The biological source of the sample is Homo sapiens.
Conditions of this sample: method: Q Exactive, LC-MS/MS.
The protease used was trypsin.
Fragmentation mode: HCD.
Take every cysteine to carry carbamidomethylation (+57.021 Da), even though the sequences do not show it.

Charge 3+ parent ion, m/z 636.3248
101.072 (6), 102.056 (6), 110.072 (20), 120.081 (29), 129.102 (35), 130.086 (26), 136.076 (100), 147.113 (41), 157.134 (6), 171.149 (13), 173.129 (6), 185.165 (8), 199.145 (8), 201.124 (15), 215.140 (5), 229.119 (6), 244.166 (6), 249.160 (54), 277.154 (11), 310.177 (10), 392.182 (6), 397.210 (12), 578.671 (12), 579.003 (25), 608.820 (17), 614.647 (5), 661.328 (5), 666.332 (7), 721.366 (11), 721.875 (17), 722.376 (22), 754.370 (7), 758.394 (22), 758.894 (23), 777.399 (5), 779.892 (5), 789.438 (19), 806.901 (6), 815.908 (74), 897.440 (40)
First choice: IYDALDNRTLATYSYK, probability 99%
Theoretical neutral mass: 1905.9472 Da | Bond coverage: 8 of 15 | Protein's organism: Homo sapiens | Neutral mass: 1905.953 Da | Order taken from the database: A4-L5, N7-Y13
Identified fragments: 129.10 [y1-H2O] | 130.09 [y1-NH3] | 136.08 [immonium Y] | 147.11 [y1] | 201.12 [internal LD-CO] | 215.14 [internal TL] | 229.12 [internal LD] | 249.16 [a2] | 277.15 [b2] | 310.18 [y2] | 392.18 [b3] | 397.21 [y3] | 608.82 [y10++] | 666.33 [y11++] | 758.39 [y13++] | 758.89 [y13++ iso1] | 806.90 [y14-H2O++] | 815.91 [y14++] | 897.44 [y15++]